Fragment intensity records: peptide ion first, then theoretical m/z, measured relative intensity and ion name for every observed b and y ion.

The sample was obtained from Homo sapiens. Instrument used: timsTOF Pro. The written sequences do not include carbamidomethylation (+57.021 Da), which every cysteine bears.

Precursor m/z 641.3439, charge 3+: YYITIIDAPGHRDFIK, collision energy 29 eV
327.134 → 98 = b2
407.265 → 79 = y3
440.218 → 38 = b3
485.267 → 52 = y8^2+
520.785 → 90 = y9^2+
541.266 → 49 = b4
578.299 → 57 = y10^2+
634.841 → 41 = y11^2+
691.383 → 35 = y12^2+
741.907 → 56 = y13^2+
798.449 → 100 = y14^2+
872.474 → 5 = y7
879.981 → 71 = y15^2+
969.526 → 15 = y8
1040.564 → 26 = y9

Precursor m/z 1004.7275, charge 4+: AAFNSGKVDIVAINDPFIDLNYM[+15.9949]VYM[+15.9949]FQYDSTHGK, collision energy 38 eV
290.150 → 44 = b3
551.798 → 68 = b11^2+
587.317 → 49 = b12^2+
643.859 → 100 = b13^2+
676.341 → 30 = b7
700.880 → 72 = b14^2+
758.394 → 40 = b15^2+
775.410 → 40 = b8
807.363 → 38 = y7
890.437 → 37 = b9
1003.521 → 36 = b10
1014.945 → 38 = y16^2+
1072.459 → 43 = y17^2+
1082.490 → 29 = y9
1102.589 → 24 = b11
1129.001 → 20 = y18^2+
1173.626 → 14 = b12
1251.061 → 45 = y20^2+
1308.575 → 47 = y21^2+
1365.596 → 32 = y22^2+
1457.657 → 32 = y24^2+
1515.780 → 26 = b15

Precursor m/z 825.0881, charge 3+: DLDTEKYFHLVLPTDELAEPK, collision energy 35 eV
373.208 → 53 = y3
444.245 → 29 = y4
557.329 → 38 = y5
686.372 → 29 = y6
786.409 → 100 = b13^2+
804.935 → 15 = y14^2+
894.446 → 84 = b15^2+
958.967 → 64 = b16^2+
1015.509 → 32 = b17^2+
1051.028 → 71 = b18^2+

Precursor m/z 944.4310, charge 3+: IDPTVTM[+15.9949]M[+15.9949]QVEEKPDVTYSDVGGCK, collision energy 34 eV
421.186 → 44 = y4
427.219 → 84 = b4
520.255 → 100 = y5
526.287 → 93 = b5
600.764 → 51 = y11^2+
649.290 → 94 = y12^2+
713.338 → 63 = y13^2+
722.314 → 84 = y7
842.380 → 92 = y15^2+
885.377 → 26 = y8
923.434 → 91 = b16^2+
973.958 → 83 = b17^2+
986.425 → 37 = y9
1085.493 → 40 = y10
1148.533 → 32 = b10
1153.503 → 75 = y20^2+
1200.520 → 70 = y11
1253.561 → 73 = y22^2+
1297.573 → 46 = y12
1302.087 → 18 = y23^2+

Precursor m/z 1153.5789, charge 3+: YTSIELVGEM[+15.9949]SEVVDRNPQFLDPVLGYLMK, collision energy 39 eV
391.237 → 56 = y3
554.301 → 44 = y4
707.361 → 6 = b6
806.429 → 53 = b7
895.985 → 54 = y15^2+
920.527 → 29 = y8
969.959 → 89 = b17^2+
992.494 → 38 = b9
1003.032 → 51 = y17^2+
1052.567 → 41 = y18^2+
1156.049 → 87 = b20^2+
1160.604 → 100 = y20^2+
1212.591 → 69 = b21^2+
1327.154 → 70 = y23^2+
1376.688 → 47 = y24^2+

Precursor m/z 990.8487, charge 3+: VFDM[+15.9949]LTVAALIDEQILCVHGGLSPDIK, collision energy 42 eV
247.144 → 33 = b2
260.197 → 51 = y2
362.171 → 94 = b3
472.277 → 94 = y4
509.206 → 57 = b4
559.309 → 20 = y5
622.291 → 86 = b5
672.393 → 42 = y6
704.884 → 100 = y13^2+
723.338 → 45 = b6
786.436 → 51 = y8
822.407 → 39 = b7
890.949 → 67 = y16^2+
893.444 → 78 = b8
923.495 → 16 = y9
947.491 → 41 = y17^2+
964.481 → 19 = b9
1004.033 → 36 = y18^2+
1022.563 → 49 = y10
1039.551 → 45 = y19^2+
1075.070 → 53 = y20^2+
1124.604 → 41 = y21^2+
1175.128 → 41 = y22^2+
1190.649 → 70 = b11
1362.701 → 54 = y25^2+

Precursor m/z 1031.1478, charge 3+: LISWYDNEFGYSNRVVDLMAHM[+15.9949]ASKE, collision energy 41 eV
227.175 → 64 = b2
581.260 → 56 = y5
778.377 → 30 = b6
962.456 → 56 = y17^2+
1033.480 → 100 = y9
1035.990 → 56 = y18^2+
1389.618 → 6 = y23^2+